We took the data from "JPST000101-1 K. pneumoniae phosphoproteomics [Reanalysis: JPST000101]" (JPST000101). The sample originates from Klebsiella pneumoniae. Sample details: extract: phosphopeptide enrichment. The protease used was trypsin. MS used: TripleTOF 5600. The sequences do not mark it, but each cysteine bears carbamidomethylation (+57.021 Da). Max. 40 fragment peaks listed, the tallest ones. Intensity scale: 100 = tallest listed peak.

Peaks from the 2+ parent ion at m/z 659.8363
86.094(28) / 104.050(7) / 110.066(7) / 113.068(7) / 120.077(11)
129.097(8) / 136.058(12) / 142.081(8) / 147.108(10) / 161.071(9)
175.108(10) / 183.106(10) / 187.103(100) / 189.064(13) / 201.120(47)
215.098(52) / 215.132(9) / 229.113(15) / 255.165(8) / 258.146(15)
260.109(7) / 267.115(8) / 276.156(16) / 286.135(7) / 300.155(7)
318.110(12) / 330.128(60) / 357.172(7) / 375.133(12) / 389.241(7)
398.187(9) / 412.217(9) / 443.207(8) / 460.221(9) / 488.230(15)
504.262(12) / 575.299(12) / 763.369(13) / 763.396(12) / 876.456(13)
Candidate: DVDLLGMADIEK
Probability correct: 99%
Error: +7.1 ppm
Explained intensity: 35%
Backbone bonds with an ion: 7 of 11
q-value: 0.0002
Measured neutral mass: 1317.658 Da
Order taken from the database: D1-D3, G6-M7, E11-K12
Peak labels: 86.094 = imm. L/I | 104.050 = imm. M | 258.146 = y2-H2O | 276.156 = y2 | 300.155 = int. ADI | 318.110 = int. MAD | 330.128 = b3 | 375.133 = int. GMAD | 389.241 = y3 | 443.207 = b4 | 504.262 = y4 | 575.299 = y5 | 763.369 = y7 | 876.456 = y8